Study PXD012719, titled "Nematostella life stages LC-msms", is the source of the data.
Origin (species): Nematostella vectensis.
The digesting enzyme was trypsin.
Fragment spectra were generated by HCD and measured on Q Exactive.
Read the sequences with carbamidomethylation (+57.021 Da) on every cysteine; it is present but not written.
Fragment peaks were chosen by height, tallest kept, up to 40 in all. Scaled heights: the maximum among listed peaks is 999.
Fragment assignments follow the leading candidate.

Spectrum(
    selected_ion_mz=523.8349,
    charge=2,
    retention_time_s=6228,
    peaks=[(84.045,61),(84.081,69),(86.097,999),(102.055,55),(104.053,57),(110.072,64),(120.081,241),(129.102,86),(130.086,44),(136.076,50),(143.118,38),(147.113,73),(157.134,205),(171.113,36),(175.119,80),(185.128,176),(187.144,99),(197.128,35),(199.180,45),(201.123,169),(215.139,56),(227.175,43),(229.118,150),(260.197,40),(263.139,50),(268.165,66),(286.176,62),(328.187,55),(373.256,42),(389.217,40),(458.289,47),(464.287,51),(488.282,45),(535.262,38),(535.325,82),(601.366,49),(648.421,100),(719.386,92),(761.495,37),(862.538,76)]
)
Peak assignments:
mz,ion
147.113,y1
260.197,y2
464.287,y4
535.325,y5
268.165,y5^2
761.495,y7
862.538,y8
185.128,b2
286.176,b3
129.102,y1-H2O
130.086,y1-NH3
458.289,y9-H2O^2
157.134,a2
187.144,internal TL-CO
197.128,internal TL-H2O
199.180,internal LI-CO
215.139,internal TL
227.175,internal LI
389.217,internal IAGF
84.081,immonium K-NH3
86.097,immonium L/I
120.081,immonium F
Interpretation: IATLIAGFIK
Certainty: 0.99
Next best: none
Molecular formula: C51H87N11O12
Calculated monoisotopic mass: 1045.6536 Da
Error: +1.6 ppm
Intensity explained: 68%
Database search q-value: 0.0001
Source protein: Phosphoacetylglucosamine mutase (NEMVEDRAFT_v1g242391, A7S2H7)
Taxon: Nematostella vectensis
Measured neutral mass: 1045.655 Da